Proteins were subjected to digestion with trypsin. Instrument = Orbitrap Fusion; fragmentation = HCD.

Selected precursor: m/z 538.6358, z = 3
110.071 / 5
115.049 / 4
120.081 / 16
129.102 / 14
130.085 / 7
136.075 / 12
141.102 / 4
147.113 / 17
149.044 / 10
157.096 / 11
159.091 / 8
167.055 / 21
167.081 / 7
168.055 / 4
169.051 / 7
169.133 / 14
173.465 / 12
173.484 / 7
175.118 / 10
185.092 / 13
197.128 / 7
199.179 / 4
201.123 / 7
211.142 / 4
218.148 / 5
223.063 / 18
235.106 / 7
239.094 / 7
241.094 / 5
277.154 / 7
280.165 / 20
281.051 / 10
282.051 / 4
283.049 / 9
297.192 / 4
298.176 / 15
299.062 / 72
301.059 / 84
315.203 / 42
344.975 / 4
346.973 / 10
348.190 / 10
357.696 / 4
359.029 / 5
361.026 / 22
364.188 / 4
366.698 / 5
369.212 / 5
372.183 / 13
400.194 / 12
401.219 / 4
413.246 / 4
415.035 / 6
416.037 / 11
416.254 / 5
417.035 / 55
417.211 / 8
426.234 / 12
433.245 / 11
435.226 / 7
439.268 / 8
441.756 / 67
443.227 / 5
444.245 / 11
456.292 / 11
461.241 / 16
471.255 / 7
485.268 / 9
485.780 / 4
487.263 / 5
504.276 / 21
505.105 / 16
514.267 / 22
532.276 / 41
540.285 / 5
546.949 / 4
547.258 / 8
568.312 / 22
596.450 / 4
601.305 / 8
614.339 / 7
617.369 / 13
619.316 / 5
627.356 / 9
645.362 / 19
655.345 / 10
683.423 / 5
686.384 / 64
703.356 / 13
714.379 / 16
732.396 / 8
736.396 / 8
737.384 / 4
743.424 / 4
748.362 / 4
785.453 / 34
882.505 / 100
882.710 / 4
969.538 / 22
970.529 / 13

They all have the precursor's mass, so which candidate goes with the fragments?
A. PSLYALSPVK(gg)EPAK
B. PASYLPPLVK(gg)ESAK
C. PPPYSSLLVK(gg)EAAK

Choice A (PSLYALSPVK(gg)EPAK).

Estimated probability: 0.99
Fragment annotation:
882.505 → y7
441.756 → y7^2
686.384 → y5
315.203 → y3
532.276 → b5
785.453 → y6
514.267 → b5-H2O
568.312 → internal-PVK(gg)E
969.538 → y8
280.165 → b3-H2O
645.362 → b6
147.113 → y1
461.241 → b4
714.379 → b7-H2O
298.176 → b3
129.102 → y1-H2O
169.133 → internal-PV-CO
185.092 → b2
617.369 → a6
426.234 → y4-H2O
136.075 → imm Y
433.245 → y7-NH3^2
444.245 → y4
157.096 → a2
348.190 → internal-LYA
485.268 → y8^2
627.356 → b6-H2O
732.396 → b7
736.396 → internal-PVK(gg)EPA
439.268 → internal-PVK(gg)
435.226 → internal-SLYA
130.085 → y1-NH3
471.255 → internal-VK(gg)E
201.123 → y2-NH3
167.081 → b2-H2O
197.128 → internal-PV
235.106 → internal-YA
277.154 → internal-LY
443.227 → b4-H2O
369.212 → internal-ALSP
218.148 → y2
364.188 → internal-SLY
297.192 → y3-H2O